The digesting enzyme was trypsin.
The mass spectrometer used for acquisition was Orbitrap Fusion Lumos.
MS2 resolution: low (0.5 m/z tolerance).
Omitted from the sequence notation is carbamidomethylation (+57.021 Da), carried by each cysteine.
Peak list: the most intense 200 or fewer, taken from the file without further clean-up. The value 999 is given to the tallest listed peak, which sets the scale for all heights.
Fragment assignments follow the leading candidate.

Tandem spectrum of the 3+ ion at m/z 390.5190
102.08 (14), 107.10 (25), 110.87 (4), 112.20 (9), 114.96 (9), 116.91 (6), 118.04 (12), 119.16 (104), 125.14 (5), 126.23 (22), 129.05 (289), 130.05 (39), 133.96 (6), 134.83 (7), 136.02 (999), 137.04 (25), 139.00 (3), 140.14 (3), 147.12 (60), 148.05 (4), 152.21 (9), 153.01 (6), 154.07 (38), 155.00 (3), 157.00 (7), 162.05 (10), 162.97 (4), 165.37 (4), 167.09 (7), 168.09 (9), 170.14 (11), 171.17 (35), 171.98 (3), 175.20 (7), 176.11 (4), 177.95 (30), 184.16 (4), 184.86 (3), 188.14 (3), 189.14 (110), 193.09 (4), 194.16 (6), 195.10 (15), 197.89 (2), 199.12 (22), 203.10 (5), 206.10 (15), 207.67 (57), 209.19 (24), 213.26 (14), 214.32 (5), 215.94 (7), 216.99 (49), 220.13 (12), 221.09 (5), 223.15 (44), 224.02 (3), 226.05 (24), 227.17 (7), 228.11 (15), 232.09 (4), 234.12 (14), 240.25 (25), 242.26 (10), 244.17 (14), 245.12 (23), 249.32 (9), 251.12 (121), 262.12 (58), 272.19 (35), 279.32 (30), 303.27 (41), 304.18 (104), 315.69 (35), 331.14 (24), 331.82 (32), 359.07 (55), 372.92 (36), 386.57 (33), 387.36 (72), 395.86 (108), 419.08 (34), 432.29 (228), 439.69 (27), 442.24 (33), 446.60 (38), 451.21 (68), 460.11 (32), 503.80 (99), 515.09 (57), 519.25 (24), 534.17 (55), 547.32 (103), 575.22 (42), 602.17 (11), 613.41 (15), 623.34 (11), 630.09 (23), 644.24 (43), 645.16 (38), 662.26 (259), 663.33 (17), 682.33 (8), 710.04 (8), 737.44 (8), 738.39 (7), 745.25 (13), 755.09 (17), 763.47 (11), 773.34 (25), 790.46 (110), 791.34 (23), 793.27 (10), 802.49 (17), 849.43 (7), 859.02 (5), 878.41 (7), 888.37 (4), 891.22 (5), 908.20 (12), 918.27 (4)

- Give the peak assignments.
  147.12 y1+, 303.27 y2+, 432.29 y3+, 547.32 y4+, 662.26 y5+, 331.82 y5++, 790.46 y6+, 395.86 y6++, 503.80 y8++, 251.12 b2+, 129.05 y1-H2O+, 223.15 a2+, 136.02 Imm-Y, 663.33 y5+ iso1, 791.34 y6+ iso1

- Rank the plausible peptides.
  YSEKDDERK, probability 0.99

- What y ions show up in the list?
  y1, y2, y3, y4, y5, y6 and y8.

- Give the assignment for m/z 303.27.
  At m/z 303.27: y2+, corresponding to the last 2 residues (RK), charge 1+.

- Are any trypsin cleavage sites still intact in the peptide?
  2 altogether: after K4 and R8.

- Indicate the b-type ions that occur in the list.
  b2.